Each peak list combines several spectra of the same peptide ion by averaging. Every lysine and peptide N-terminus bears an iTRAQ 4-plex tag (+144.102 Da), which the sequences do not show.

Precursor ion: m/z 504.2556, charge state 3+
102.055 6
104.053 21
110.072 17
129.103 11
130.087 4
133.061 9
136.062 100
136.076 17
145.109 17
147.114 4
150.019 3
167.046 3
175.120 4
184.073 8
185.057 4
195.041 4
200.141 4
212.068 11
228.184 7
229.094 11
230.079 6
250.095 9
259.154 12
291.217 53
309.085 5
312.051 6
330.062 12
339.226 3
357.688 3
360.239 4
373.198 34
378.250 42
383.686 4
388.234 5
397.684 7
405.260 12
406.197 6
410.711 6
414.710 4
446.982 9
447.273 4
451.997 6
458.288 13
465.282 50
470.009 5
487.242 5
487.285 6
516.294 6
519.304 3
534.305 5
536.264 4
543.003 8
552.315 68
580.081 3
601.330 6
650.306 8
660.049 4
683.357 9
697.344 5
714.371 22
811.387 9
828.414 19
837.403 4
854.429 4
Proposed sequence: NNLNNNMSSSK, 99%
Mods: only the fixed ones | Molecular formula: C54[13C]6H103N19[15N]2O22S | Matched intensity: 51% | Cleavages seen: 8 of 10 | Order taken from the database: L3-N5
What each peak is: imm(M) 104.05; cleaved tag 145.11; internal NN 229.09; b1 259.15; y1 291.22; y2-H2O 360.24; b2 373.20; y2 378.25; y3-H2O 447.27; a3 458.29; y3 465.28; y4-H2O 534.31; y4 552.32; y5 683.36; b5-NH3 697.34; b5 714.37; b6-NH3 811.39; b6 828.41

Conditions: Taxon: Plasmodium falciparum. The spectra were recorded with HCD fragmentation.